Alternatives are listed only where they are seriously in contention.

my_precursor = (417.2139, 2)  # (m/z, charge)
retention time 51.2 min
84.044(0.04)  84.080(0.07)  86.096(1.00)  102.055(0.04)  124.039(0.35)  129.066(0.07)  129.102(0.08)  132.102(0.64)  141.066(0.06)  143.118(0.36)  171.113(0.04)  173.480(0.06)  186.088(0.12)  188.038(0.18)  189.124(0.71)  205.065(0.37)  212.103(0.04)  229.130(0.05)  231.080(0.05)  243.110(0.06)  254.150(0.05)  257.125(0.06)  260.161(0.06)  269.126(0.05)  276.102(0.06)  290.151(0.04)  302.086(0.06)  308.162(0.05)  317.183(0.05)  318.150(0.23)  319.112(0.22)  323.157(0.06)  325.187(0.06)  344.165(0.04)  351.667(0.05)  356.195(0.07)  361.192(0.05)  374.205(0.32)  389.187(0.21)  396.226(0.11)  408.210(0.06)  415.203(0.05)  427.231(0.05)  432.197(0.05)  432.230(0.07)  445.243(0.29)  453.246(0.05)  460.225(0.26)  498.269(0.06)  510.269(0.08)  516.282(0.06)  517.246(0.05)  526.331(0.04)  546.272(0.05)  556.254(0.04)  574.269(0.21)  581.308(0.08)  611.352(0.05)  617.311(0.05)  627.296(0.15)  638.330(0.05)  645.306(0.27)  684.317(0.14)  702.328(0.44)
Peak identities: 132.10 y1 +L, 189.12 y2 +G, 260.16 y3 +A, 317.18 y4 +G, 374.21 y5 +G, 445.24 y6 +A, 516.28 y7 +A, 205.07 b2 +GM[+15.9949], 318.15 b3 +L, 389.19 b4 +A, 460.23 b5 +A, 517.25 b6 +G, 574.27 b7 +G, 645.31 b8 +A, 702.33 b9 +G, 171.11 y2-H2O, 141.07 b2-CH4SO, 254.15 b3-CH4SO, 325.19 b4-CH4SO, 396.23 b5-CH4SO, 453.25 b6-CH4SO, 510.27 b7-CH4SO, 556.25 b7-H2O, 581.31 b8-CH4SO, 627.30 b8-H2O, 638.33 b9-CH4SO, 684.32 b9-H2O, 290.15 a3, 361.19 a4, 432.23 a5, 546.27 a7, 617.31 a8, 408.21 precursor-H2O++, 129.07 int. AG, 186.09 int. AGG, 243.11 int. GGAG, 257.13 int. AAGG, 86.10 immonium L/I
Interpretation: GM[+15.9949]LAAGGAGL, very strong, 99%
Chemical formula: C34H60N10O12S; Calculated monoisotopic mass: 832.4113 Da; Explained intensity: 74%; Bonds covered: 8 of 9; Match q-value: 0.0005; Protein: Cytochrome c1, heme protein, mitochondrial (CYC1, P08574); Location: 65-74; Precursor neutral mass: 832.413 Da; Residues the ladder does not order: G1-M2

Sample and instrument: organism=Homo sapiens. Conditions of this sample: run type: fraction series; strain: SK-N-MC expressing HLA-A*02:01; material: cells; health: Ewing sarcoma; treatment: untreated; extract: HLA class I peptides (bb7.2 immunoprecipitation); fraction: 9. The peptides were not produced by a protease digestion step. Spectrometer: Orbitrap Fusion.